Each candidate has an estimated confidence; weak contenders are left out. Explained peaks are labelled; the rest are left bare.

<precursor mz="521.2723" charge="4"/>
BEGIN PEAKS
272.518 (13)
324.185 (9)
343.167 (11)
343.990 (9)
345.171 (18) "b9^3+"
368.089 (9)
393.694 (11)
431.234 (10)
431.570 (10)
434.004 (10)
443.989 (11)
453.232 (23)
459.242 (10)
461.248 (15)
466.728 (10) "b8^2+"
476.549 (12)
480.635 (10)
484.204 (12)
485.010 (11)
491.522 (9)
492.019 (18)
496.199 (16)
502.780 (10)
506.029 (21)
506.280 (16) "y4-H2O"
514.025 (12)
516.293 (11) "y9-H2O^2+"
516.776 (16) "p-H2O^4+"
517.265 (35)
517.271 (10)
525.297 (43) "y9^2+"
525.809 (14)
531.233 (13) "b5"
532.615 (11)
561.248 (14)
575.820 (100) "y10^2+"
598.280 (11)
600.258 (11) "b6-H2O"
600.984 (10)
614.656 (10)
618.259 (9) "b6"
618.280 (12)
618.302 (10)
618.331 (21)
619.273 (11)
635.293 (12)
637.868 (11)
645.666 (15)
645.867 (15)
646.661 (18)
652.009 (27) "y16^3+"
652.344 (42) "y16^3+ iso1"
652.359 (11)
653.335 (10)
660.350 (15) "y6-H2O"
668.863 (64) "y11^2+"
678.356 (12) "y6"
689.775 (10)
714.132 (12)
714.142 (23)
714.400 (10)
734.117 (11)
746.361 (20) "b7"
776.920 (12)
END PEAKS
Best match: GADRMSKWTSKRGPRTFT - 0.90
Modified residues: none | Formula: C89H144N30O26S | Theoretical neutral mass: 2081.0589 Da | Error: +0.6 ppm | Explained intensity: 41% | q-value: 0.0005 | Protein match: Large ribosomal subunit protein mL41 (Mrpl41, Q9CQN7)

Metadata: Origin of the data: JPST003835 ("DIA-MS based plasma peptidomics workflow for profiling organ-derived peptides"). Sample source (organism): Mus musculus. Sample conditions: material: kidney; extract: endogenous peptide extract. Peptides analyzed as is, no protease digest. The peptides were measured on timsTOF HT.